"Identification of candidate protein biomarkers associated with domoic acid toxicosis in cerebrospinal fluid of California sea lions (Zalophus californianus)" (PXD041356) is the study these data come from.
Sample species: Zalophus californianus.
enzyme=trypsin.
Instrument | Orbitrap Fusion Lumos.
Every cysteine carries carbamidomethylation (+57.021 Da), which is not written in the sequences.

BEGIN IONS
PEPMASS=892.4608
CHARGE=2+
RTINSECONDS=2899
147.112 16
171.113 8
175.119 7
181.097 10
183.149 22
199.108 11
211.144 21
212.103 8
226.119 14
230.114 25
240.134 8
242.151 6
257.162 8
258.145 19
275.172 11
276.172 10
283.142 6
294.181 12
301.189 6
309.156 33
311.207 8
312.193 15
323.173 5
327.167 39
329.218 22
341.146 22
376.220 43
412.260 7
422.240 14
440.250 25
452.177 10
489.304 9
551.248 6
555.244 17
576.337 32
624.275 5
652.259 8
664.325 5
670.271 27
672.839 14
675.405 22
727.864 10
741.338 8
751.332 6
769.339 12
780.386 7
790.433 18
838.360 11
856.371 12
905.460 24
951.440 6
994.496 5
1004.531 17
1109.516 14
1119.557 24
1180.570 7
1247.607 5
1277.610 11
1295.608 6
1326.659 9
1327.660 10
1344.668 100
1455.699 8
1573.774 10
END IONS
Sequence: LPTQPQDVDDVSITQK
Estimated confidence: very strong
Next best: none in contention
PTMs: none
Cleavages seen: 14 of 15
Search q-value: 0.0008
Source protein: Afamin isoform X1 (AFM, A0A6J2DHZ3)
Protein positions: 22-37
Neutral mass: 1782.907 Da
Fragment ions:
147.112  y1
171.113  int. PT-28
181.097  int. PT-18
183.149  a2
199.108  int. PT
211.144  b2
212.103  int. TQ-18
226.119  int. QP
230.114  int. TQ
257.162  y2-18
258.145  y2-17
275.172  y2
294.181  b3-18
309.156  int. PTQ-18
312.193  b3
327.167  int. PTQ
341.146  int. PQD
376.220  y3
422.240  b4-18
440.250  b4
489.304  y4
555.244  int. PQDVD
576.337  y5
664.325  y12-17^2
670.271  int. PQDVDD
672.839  y12^2
675.405  y6
727.864  y13-18^2
780.386  b7
790.433  y7
905.460  y8
994.496  b9
1004.531  y9
1109.516  b10
1119.557  y10
1247.607  y11
1277.610  b12-18
1295.608  b12
1326.659  y12-18
1327.660  y12-18 isotope
1344.668  y12
1455.699  y13-17
1573.774  y14